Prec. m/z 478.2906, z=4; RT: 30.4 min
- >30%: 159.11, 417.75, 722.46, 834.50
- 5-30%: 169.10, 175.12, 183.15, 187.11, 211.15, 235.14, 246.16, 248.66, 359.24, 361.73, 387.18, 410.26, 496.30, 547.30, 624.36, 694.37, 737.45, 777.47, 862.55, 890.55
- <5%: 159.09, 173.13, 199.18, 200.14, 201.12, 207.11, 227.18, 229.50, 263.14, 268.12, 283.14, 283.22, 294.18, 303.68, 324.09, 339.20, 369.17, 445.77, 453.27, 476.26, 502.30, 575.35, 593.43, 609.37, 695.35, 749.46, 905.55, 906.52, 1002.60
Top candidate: SVILRPLEPAPIQHLAR
Est. probability: 0.99
Alternatives: none
Molecular formula: C87H148N26O22 | Calculated mass: 1909.1262 Da | Precursor mass error: +3.7 ppm | Intensity explained: 69% | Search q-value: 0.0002
Labelled peaks:
159.11: a2
169.10: b2-H2O
175.12: y1
183.15: PL-CO internal
187.11: b2
199.18: IL-CO internal
211.15: PL internal
227.18: IL internal
246.16: y2
248.66: y4²⁺
339.20: PIQ internal
359.24: y3
417.75: y7²⁺
445.77: b8-H2O²⁺
453.27: y8²⁺
476.26: PIQH internal
496.30: y4
575.35: y15³⁺
624.36: y5
737.45: y6
834.50: y7
890.55: b8-H2O
1002.60: y9

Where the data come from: Sample conditions: organism: Plasmodium falciparum; strain: NF54; extract: streptavidin pull-down of biotinylated proteins; method: nanoLC-MS/MS Orbitrap Exploris 480 DDA positive mode. Enzyme used for proteolysis: trypsin. Spectra were acquired by HCD fragmentation.